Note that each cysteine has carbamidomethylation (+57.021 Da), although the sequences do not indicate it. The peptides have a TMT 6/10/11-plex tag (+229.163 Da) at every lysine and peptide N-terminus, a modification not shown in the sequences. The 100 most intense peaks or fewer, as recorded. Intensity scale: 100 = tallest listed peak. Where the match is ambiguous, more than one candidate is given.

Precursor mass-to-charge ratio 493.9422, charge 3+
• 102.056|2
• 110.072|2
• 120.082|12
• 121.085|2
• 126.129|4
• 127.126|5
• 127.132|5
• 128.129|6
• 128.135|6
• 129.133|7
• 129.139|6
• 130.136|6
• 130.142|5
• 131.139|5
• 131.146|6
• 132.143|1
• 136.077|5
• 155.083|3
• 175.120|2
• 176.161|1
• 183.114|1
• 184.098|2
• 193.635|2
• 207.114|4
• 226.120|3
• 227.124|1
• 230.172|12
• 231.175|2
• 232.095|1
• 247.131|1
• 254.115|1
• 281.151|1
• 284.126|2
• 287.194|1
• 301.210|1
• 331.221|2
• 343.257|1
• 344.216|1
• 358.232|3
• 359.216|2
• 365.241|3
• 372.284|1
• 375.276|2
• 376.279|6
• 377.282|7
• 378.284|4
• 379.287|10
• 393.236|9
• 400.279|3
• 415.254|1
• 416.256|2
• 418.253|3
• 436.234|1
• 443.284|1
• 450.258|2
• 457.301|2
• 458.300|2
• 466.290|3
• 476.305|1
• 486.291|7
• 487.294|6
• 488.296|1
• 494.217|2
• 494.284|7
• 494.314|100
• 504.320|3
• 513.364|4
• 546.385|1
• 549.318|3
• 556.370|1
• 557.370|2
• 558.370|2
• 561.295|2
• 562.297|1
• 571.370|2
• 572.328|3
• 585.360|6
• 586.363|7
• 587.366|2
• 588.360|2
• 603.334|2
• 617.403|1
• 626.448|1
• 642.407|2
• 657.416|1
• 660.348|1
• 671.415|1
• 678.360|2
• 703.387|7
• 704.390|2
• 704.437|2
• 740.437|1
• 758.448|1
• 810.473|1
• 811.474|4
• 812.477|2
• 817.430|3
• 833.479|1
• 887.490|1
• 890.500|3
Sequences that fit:
1) TSIGDVELNFR (0.99)
PTMs: only the fixed ones; Molecular formula: C62[13C]4H107N16[15N]O21; Precursor mass error: +7.8 ppm; Bonds covered: 8 of 10; Protein match: CheC domain protein (Dhaf_2263, B8FST3); Neutral mass: 1478.805 Da; Order taken from the database: I3-G4, N9-F10
Peak labels: E immonium at 102.06 | F immonium at 120.08 | F immonium M+1 at 121.09 | reporter at 126.13 | reporter at 127.13 | reporter at 127.13 | reporter at 128.13 | reporter at 128.14 | reporter at 129.13 | reporter at 129.14 | reporter at 130.14 | reporter at 130.14 | reporter at 131.14 | reporter at 131.15 | reporter M+1 at 132.14 | y1 at 175.12 | cleaved tag at 230.17 | cleaved tag M+1 at 231.18 | b1 at 331.22 | b2 at 418.25 | y3 at 436.23 | y4 at 549.32 | b4 at 588.36 | y5-H2O at 660.35 | y5 at 678.36 | b5 at 703.39 | b5 M+1 at 704.39

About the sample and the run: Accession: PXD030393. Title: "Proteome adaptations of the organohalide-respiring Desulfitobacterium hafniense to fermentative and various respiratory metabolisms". The analysed material came from Desulfitobacterium hafniense DCB-2. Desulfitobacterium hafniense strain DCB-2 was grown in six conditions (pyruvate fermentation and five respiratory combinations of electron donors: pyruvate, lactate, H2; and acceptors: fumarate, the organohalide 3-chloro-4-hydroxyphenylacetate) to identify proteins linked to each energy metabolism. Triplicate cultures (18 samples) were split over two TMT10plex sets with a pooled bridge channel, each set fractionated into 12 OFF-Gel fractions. Protease used: trypsin. Instrument and fragmentation method: Orbitrap Fusion Lumos, HCD.